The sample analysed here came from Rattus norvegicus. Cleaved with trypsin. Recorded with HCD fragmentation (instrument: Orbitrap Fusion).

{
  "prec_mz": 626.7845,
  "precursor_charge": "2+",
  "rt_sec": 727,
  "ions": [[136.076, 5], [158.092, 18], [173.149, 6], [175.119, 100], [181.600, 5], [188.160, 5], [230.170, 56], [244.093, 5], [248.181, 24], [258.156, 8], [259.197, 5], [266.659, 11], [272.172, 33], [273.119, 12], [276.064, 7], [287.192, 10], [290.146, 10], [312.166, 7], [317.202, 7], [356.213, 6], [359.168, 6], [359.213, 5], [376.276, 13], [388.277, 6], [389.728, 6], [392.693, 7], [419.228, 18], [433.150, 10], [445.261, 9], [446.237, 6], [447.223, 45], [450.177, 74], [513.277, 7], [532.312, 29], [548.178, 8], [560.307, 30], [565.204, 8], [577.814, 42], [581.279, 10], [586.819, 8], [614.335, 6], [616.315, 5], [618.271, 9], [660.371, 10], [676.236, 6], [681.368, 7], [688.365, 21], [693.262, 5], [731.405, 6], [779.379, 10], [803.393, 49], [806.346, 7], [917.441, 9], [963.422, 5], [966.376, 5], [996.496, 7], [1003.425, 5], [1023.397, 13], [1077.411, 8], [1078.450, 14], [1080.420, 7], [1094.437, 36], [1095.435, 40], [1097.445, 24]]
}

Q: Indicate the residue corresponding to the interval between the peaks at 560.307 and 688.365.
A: The separation is 128.058, consistent with glutamine (Q) at residue mass 128.059.

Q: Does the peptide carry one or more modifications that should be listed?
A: Yes, the peptide carries a TMT 6/10/11-plex tag on the N-terminus, carbamidomethylation on C2 and carbamidomethylation on C6.

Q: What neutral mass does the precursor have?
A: The expression (m/z − 1.00728) × 2 evaluates to 1251.554 Da.

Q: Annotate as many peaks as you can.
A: 175.119 is y1 +R, 290.146 is y2 +D, 450.177 is y3 +C(+57.02), 565.204 is y4 +D, 693.262 is y5 +Q, 806.346 is y6 +I, 966.376 is y7 +C(+57.02), 287.192 is b1 +(+229.16)-G, 447.223 is b2 +C(+57.02), 560.307 is b3 +I, 688.365 is b4 +Q, 803.393 is b5 +D, 963.422 is b6 +C(+57.02), 1078.450 is b7 +D, 158.092 is y1-NH3, 273.119 is y2-NH3, 433.150 is y3-NH3, 548.178 is y4-NH3, 676.236 is y5-NH3, 259.197 is a1, 419.228 is a2, 532.312 is a3, 660.371 is a4, 618.271 is precursor-NH3++, 244.093 is internal QD, 276.064 is internal DC(+57.02), 230.170 is intact tag

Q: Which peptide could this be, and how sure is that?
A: (+229.16)-GC(+57.02)IQDC(+57.02)DR, 0.99

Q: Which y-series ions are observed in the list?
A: y1, y2, y3, y4, y5, y6 and y7.

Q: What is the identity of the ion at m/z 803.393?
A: m/z 803.393 = b5; the first 5 residues (GCIQD), charge 1+.